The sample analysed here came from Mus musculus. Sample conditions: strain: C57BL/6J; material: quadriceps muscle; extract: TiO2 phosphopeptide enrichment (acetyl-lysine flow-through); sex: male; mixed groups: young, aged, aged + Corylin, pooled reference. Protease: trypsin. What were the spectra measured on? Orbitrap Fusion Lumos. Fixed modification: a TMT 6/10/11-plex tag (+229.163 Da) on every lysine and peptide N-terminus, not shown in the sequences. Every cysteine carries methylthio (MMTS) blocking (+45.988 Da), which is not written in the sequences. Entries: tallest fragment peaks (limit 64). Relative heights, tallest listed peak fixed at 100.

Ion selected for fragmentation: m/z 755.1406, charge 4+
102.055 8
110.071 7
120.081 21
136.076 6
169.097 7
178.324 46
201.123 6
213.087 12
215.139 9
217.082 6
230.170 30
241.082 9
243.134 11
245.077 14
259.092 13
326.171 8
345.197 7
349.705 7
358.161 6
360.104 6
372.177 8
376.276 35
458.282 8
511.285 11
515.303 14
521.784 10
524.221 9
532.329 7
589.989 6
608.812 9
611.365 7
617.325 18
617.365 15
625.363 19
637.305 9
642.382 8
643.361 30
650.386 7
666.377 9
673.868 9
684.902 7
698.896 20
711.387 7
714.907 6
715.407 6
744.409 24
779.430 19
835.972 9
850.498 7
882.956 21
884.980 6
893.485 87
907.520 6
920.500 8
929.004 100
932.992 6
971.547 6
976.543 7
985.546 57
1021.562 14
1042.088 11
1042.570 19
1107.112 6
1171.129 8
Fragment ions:
b4	666.377
b6 +LA	850.498
b7 +G	907.520
b8 +N	1021.562
b8^2	511.285
b10^2 +PD	617.325
b11^2 +L	673.868
y6-H3PO4	524.221
y7-H3PO4	637.305
b10-NH3^2	608.812
imm H	110.071
imm F	120.081
cleaved tag	230.170
Sequence: HIADLAGNPDLVLPVPAFNVINGGS[+79.9663]HA - 80%; something unlisted - 20%
Observed mass: 3016.533 Da